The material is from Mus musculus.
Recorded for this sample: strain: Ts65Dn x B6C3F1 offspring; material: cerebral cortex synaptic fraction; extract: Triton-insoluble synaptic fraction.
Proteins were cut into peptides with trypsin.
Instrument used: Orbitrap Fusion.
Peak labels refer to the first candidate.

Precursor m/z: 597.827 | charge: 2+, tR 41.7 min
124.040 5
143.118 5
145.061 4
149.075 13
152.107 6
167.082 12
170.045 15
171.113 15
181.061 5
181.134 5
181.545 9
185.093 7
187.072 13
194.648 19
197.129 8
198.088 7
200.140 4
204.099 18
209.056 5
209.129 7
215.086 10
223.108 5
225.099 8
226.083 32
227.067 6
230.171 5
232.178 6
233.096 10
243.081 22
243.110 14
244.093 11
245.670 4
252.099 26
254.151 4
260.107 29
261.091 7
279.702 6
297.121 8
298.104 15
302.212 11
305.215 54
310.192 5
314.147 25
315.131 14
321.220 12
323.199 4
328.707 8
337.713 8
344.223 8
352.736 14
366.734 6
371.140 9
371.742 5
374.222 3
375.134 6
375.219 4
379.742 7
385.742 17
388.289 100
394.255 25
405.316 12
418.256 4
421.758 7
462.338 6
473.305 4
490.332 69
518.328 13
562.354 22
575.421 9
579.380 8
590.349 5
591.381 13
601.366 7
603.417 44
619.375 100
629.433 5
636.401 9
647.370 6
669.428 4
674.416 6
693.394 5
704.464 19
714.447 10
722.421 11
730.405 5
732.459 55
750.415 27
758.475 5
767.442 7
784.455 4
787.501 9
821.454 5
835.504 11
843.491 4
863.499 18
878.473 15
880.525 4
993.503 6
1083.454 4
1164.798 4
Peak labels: 204.099: y2 +NA | 171.113: b2 +IG | 603.417: b3 +K(+304.21) | 732.459: b4 +E | 366.734: b4 2+ | 863.499: b5 +M | 187.072: y2-NH3 | 314.147: y3-H2O | 315.131: y3-NH3 | 714.447: b4-H2O | 143.118: a2 | 575.421: a3 | 704.464: a4 | 835.504: a5 | 305.215: whole tag
Proposed sequence: IGK(+304.21)EMQNA
P(correct): 0.95
Mods: a TMTpro tag on K3 | Monoisotopic mass: 1193.6399 Da | Matched intensity: 24% | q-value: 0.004 | Observed mass: 1193.639 Da